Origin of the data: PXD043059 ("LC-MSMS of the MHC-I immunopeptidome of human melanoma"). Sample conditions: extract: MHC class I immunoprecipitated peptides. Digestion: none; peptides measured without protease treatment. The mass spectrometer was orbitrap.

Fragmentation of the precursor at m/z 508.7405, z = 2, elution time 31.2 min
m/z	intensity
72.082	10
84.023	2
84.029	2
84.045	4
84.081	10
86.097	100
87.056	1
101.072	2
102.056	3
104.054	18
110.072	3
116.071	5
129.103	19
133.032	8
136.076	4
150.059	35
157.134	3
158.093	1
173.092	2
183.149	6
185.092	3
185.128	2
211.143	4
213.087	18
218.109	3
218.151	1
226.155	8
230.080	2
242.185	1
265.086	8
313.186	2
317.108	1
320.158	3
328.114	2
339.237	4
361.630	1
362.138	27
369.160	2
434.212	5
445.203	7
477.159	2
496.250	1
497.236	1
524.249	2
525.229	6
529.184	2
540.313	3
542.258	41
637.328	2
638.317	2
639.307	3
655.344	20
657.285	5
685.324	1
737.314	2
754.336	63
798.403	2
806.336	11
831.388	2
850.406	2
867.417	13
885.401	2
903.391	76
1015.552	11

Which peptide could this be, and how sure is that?
  IPKSNDPDM 0.99

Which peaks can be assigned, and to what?
86.097 L/I immonium, 903.391 y8, 542.258 PKSND internal, 150.059 y1, 362.138 y3, 655.344 b6, 104.054 M immonium, 213.087 DP internal, 867.417 b8, 806.336 y7, 84.081 K-NH3 immonium, 226.155 PK internal, 265.086 y2, 445.203 KSND internal, 183.149 a2, 434.212 b8++, 339.237 b3, 211.143 b2, 540.313 b5, 185.092 DP-CO internal, 639.307 PKSNDP internal, 638.317 b6-NH3, 328.114 DPD internal, 477.159 y4, 313.186 PKS internal, 637.328 b6-H2O, 850.406 b8-NH3, 317.108 SND internal, 87.056 N immonium